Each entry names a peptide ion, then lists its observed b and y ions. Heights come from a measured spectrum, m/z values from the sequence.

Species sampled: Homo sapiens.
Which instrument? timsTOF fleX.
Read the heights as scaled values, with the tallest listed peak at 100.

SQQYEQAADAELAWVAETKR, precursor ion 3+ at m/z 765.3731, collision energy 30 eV
216.098 26 b2
344.156 32 b3
445.248 32 y7 2+
507.220 35 b4
533.304 27 y4
601.830 29 y10 2+
604.341 26 y5
636.262 9 b5
637.349 52 y11 2+
694.862 40 y12 2+
703.410 24 y6
730.381 37 y13 2+
764.321 15 b6
765.899 52 y14 2+
829.928 34 y15 2+
835.358 27 b7
889.489 24 y7
894.450 100 y16 2+
906.395 15 b8
960.526 22 y8
975.981 66 y17 2+
1021.422 4 b9
1040.011 63 y18 2+
1073.610 18 y9
1388.717 32 y12

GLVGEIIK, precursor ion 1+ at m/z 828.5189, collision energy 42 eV
260.197 45 y2
373.281 39 y3
456.245 100 b5
502.324 51 y4
559.345 31 y5
569.329 84 b6
658.413 38 y6
682.413 35 b7

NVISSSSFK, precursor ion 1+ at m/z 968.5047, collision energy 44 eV
414.235 48 b4
468.245 27 y4
555.277 100 y5
642.309 50 y6
675.331 30 b7
822.399 39 b8

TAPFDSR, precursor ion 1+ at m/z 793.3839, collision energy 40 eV
262.151 76 y2
270.145 79 b3
417.213 34 b4
524.246 100 y4
621.299 80 y5

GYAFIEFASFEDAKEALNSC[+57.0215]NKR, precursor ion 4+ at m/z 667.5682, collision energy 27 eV
292.129 93 b3
439.198 46 b4
577.287 73 y4
610.314 89 y10 2+
664.320 87 y5
841.402 100 y14 2+
884.918 61 y15 2+
899.430 36 b8
962.484 61 y8
993.971 29 y17 2+
1058.492 32 y18 2+
1091.526 66 y9

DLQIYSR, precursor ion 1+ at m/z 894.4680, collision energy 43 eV
357.177 48 b3
470.261 100 b4
633.324 30 b5
666.357 55 y5
779.441 66 y6

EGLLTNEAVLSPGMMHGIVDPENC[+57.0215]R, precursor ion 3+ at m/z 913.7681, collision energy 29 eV
300.155 80 b3
514.287 50 b5
628.330 75 b6
675.288 77 y5
757.373 47 b7
758.329 45 y13 2+
806.855 64 y14 2+
828.410 26 b8
850.371 100 y15 2+
906.913 39 y16 2+
927.478 35 b9
956.447 47 y17 2+
991.966 58 y18 2+
1040.562 47 b10
1056.487 30 y19 2+
1059.489 36 y9
1113.509 59 y20 2+
1164.032 54 y21 2+
1220.574 37 y22 2+

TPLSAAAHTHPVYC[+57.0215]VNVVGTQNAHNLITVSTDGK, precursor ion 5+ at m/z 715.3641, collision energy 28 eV
507.241 76 y5
592.817 85 y11 2+
673.846 63 b13 2+
707.357 50 y7
753.862 55 b14 2+
799.910 64 y15 2+
803.396 32 b15 2+
828.421 100 y16 2+
860.417 56 b16 2+
877.955 62 y17 2+
909.951 47 b17 2+
933.525 44 y9
959.486 63 b18 2+
984.511 73 y19 2+
1047.568 21 y10
1183.622 32 b12

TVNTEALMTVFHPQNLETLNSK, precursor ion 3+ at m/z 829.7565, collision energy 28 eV
416.214 36 b4
545.257 26 b5
572.304 67 y10 2+
616.294 34 b6
640.833 71 y11 2+
714.367 43 y12 2+
729.378 49 b7
763.902 49 y13 2+
814.426 40 y14 2+
842.412 60 b15 2+
860.418 16 b8
879.946 100 y15 2+
936.488 46 y16 2+
961.466 7 b9
972.006 97 y17 2+
1036.528 33 y18 2+
1087.052 18 y19 2+
1144.073 80 y20 2+
1280.659 34 y11

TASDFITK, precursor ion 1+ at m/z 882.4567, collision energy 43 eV
361.245 55 y3
375.151 80 b4
508.313 93 y4
522.219 37 b5
623.340 100 y5
635.304 45 b6
710.372 76 y6
736.351 85 b7

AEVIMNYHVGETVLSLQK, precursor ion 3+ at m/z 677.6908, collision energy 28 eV
294.689 40 y5 2+
300.155 49 b3
388.255 29 y3
413.239 31 b4
475.287 24 y4
479.726 46 b8 2+
537.314 42 y10 2+
544.280 29 b5
588.372 43 y5
605.843 35 y11 2+
658.323 32 b6
672.816 32 b12 2+
687.375 47 y12 2+
687.440 22 y6
722.350 39 b13 2+
744.396 39 y13 2+
788.488 24 y7
809.917 59 y14 2+
821.386 12 b7
866.459 60 y15 2+
915.993 100 y16 2+
917.530 22 y8
958.445 23 b8
974.552 13 y9
980.514 18 y17 2+
1073.620 20 y10

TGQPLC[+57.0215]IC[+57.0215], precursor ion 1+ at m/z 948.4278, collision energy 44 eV
287.135 77 b3
452.163 67 y3
497.272 100 b5
657.302 72 b6
662.300 72 y5
770.387 97 b7
790.359 52 y6